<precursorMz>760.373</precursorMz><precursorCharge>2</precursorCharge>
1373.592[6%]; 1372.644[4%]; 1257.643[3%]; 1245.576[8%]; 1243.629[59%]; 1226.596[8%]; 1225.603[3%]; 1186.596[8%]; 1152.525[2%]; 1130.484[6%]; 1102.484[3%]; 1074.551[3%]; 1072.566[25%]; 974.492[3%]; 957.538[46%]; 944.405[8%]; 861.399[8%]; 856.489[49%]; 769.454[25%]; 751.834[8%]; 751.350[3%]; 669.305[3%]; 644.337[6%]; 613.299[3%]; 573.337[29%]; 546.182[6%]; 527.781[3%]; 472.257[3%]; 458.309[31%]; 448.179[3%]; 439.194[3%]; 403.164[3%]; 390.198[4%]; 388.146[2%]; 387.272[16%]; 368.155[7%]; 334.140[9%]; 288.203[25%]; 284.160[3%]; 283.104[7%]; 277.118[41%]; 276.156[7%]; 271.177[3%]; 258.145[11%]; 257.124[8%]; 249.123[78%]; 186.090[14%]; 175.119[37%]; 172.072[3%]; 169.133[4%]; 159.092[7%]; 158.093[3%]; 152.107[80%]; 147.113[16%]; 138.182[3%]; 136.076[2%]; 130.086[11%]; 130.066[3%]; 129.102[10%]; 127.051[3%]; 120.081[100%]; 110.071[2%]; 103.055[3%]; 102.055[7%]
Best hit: FEGNDTSK[Crotonyl]DAVLR (confidence 99%)
Modified residues: crotonylation on K8; Calculated monoisotopic mass: 1518.7314 Da; Share of listed intensity explained: 67%; Bond coverage: 11 of 12; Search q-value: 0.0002; From protein: Outer membrane protein assembly factor BamA (bamA, P0A942); Protein's organism: Escherichia coli; Stretches of unproven order: F1-E2
Ions assigned:
1373.592[6%] [n/a]; 1372.644[4%] [n/a]; 1257.643[3%] [n/a]; 1245.576[8%] [n/a]; 1243.629[59%] [y11]; 1226.596[8%] [y11-NH3]; 1225.603[3%] [n/a]; 1186.596[8%] [n/a]; 1152.525[2%] [n/a]; 1130.484[6%] [n/a]; 1102.484[3%] [n/a]; 1074.551[3%] [n/a]; 1072.566[25%] [y9]; 974.492[3%] [n/a]; 957.538[46%] [y8]; 944.405[8%] [n/a]; 861.399[8%] [n/a]; 856.489[49%] [y7]; 769.454[25%] [y6]; 751.834[8%] [n/a]; 751.350[3%] [n/a]; 669.305[3%] [n/a]; 644.337[6%] [n/a]; 613.299[3%] [n/a]; 573.337[29%] [y5]; 546.182[6%] [b5-NH3]; 527.781[3%] [y9-H2O^2]; 472.257[3%] [n/a]; 458.309[31%] [y4]; 448.179[3%] [b4]; 439.194[3%] [n/a]; 403.164[3%] [n/a]; 390.198[4%] [n/a]; 388.146[2%] [internal GNDT]; 387.272[16%] [y3]; 368.155[7%] [n/a]; 334.140[9%] [b3]; 288.203[25%] [y2]; 284.160[3%] [internal SK[Crotonyl]]; 283.104[7%] [n/a]; 277.118[41%] [b2]; 276.156[7%] [n/a]; 271.177[3%] [y2-NH3]; 258.145[11%] [n/a]; 257.124[8%] [n/a]; 249.123[78%] [a2]; 186.090[14%] [n/a]; 175.119[37%] [y1]; 172.072[3%] [internal GN]; 169.133[4%] [n/a]; 159.092[7%] [n/a]; 158.093[3%] [y1-NH3]; 152.107[80%] [n/a]; 147.113[16%] [n/a]; 138.182[3%] [n/a]; 136.076[2%] [n/a]; 130.086[11%] [n/a]; 130.066[3%] [n/a]; 129.102[10%] [n/a]; 127.051[3%] [n/a]; 120.081[100%] [imm. F]; 110.071[2%] [n/a]; 103.055[3%] [n/a]; 102.055[7%] [imm. E]

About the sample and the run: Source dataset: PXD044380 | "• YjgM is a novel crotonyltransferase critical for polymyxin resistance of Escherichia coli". The sample comes from Escherichia coli. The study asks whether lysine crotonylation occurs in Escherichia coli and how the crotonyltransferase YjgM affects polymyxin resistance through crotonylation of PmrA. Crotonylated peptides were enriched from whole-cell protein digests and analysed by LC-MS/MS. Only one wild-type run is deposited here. The proteins had been digested by trypsin. Spectra from Q Exactive, fragmentation method HCD.